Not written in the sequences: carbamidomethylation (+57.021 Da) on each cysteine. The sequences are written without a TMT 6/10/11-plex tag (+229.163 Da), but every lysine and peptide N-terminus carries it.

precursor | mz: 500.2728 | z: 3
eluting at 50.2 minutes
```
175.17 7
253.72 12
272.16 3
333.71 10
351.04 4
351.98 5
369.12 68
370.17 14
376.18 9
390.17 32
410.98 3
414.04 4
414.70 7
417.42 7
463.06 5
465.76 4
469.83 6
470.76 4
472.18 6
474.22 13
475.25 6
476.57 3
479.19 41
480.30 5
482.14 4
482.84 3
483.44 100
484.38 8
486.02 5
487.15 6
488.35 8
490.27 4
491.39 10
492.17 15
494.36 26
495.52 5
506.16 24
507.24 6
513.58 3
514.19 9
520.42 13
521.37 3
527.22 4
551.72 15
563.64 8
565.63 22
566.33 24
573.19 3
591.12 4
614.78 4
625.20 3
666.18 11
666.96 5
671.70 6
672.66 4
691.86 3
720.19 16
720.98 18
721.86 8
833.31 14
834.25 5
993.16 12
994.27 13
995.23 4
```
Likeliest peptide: LFTELCHPPR
ID confidence: 0.99
Mods: only the fixed ones | Calculated monoisotopic mass: 1497.7965 Da | Bond coverage: 6 of 9 | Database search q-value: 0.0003 | Species: Mus musculus | Precursor neutral mass: 1497.797 Da | Order taken from the database: L1-F2, T3-E4, P9-R10
Peak assignments:
253.72  y4++
272.16  y2
333.71  y5++
351.04  y3-H2O
369.12  y3
370.17  y3 M+1
390.17  y6++
472.18  b2-H2O
488.35  b6-H2O++
490.27  b2
494.36  precursor-H2O+++
506.16  y4
507.24  y4 M+1
565.63  b7++
573.19  b3-H2O
666.18  y5
720.19  b4
833.31  b5
834.25  b5 M+1

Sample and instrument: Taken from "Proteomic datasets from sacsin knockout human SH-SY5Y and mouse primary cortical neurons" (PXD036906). The sample material stems from Mus musculus. Digest: trypsin. Note that fragmentation was by CID. Fragment masses are of low resolution, good to about 0.5 m/z.